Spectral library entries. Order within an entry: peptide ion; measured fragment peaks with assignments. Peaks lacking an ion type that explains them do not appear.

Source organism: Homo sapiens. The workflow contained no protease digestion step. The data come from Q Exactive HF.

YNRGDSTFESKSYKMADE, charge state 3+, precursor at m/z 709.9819
1) 148.060 [349] y_1
2) 263.087 [486] y_2
3) 529.744 [232] y_9++
4) 593.265 [424] y_5
5) 606.262 [376] b_5
6) 693.299 [316] b_6
7) 703.969 [309] precursor-H2O+++
8) 704.314 [968] precursor-NH3+++
9) 756.325 [238] y_6
10) 794.341 [719] b_7
11) 832.390 [354] b_14++
12) 843.354 [692] y_7
13) 933.417 [249] b_16++
14) 933.915 [441] b_16++ iso1
15) 941.403 [563] b_8
16) 971.436 [270] y_8
17) 1058.462 [279] y_9
18) 1070.453 [1000] b_9
19) 1157.488 [535] b_10
Estimated confidence: 0.99

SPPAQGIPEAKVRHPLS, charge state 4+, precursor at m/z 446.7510
1) 157.096 [207] a_2
2) 185.092 [157] b_2
3) 266.152 [74] int PPA
4) 298.138 [94] int PEA
5) 316.188 [140] y_3
6) 353.182 [82] b_4
7) 370.206 [65] int AQGI
8) 378.548 [95] y_10+++
9) 394.209 [83] int PPAQ
10) 454.279 [135] y_8++
11) 481.232 [87] b_5
12) 509.791 [59] y_9-H2O++
13) 510.267 [102] a_6
14) 518.796 [77] y_9++
15) 520.248 [192] b_6-H2O
16) 538.262 [645] b_6
17) 567.325 [1000] y_10++
18) 609.344 [95] y_5
19) 708.413 [157] y_6
20) 836.516 [89] y_7
21) 907.550 [236] y_8
22) 1036.577 [74] y_9
Estimated confidence: 0.99

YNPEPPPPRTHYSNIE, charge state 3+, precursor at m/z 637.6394
1) 136.076 [738] immonium Y
2) 148.060 [100] y_1
3) 250.117 [85] a_2
4) 261.088 [166] b_2-NH3
5) 261.146 [57] y_2
6) 278.113 [309] b_2
7) 575.280 [94] b_10++
8) 607.306 [200] y_10++
9) 655.827 [372] y_11++
10) 695.848 [111] y_12-NH3++
11) 704.357 [1000] y_12++
12) 1116.534 [50] y_9
13) 1213.599 [233] y_10
14) 1310.650 [151] y_11
15) 1407.698 [91] y_12
Estimated confidence: 0.99